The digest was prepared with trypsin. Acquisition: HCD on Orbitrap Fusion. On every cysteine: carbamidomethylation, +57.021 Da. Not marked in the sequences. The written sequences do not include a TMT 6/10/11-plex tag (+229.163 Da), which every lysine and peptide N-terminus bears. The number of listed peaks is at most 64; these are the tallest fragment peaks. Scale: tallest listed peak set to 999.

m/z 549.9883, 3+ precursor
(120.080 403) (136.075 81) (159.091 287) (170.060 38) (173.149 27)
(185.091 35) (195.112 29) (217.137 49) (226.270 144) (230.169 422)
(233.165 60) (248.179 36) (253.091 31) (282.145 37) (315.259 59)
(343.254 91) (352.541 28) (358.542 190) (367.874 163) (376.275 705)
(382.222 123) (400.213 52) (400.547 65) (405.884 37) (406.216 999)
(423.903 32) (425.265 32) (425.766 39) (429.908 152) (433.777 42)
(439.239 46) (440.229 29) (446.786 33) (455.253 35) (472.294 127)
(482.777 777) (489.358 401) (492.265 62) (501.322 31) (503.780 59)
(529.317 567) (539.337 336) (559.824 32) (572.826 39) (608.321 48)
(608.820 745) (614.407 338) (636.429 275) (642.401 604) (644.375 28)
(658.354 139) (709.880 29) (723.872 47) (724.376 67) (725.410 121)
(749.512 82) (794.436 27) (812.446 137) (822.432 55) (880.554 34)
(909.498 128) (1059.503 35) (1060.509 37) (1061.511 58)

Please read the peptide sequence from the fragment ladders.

Precursor m/z = 549.9883, charge = 3+, neutral mass = 1646.943 Da.

y series, C-terminal end first, starting from the mass of water plus a proton (19.018):
y1 376.275: +357.257 = K(+229.16)
y2 539.337: +163.062 = Y
y3 725.410: +186.073 = W
y4 812.446: +87.036 = S
y5 909.498: +97.052 = P
The gap from the last y ion to the whole peptide (MH+) is 738.45, which corresponds to residues left unassigned

Start at 1.007 (a proton) and follow the b series from the N-terminus:
b1 343.254: +342.247 = L/I with the terminal +229.16
b2 472.294: +129.040 = E
b3 529.317: +57.023 = G
b4 642.401: +113.084 = L/I

Given the precursor mass, the b ion at 642.401 and the y ion at 909.498 break bonds that are 97.06 apart: P

Peptide: LEGLPPSWYK | calculated mass: 1646.944 Da. The steps do not tell L from I, so the letters chosen there are not shown by the ladders.

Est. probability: 99%
Explained peaks: 376.275: y1 | 539.337: y2 | 725.410: y3 | 812.446: y4 | 909.498: y5 | 455.253: y5++ | 503.780: y6++ | 343.254: b1 | 472.294: b2 | 529.317: b3 | 642.401: b4 | 794.436: y4-H2O | 315.259: a1 | 501.322: a3 | 614.407: a4 | 282.145: internal-PPS | 136.075: immonium Y | 159.091: immonium W | 230.169: tag ion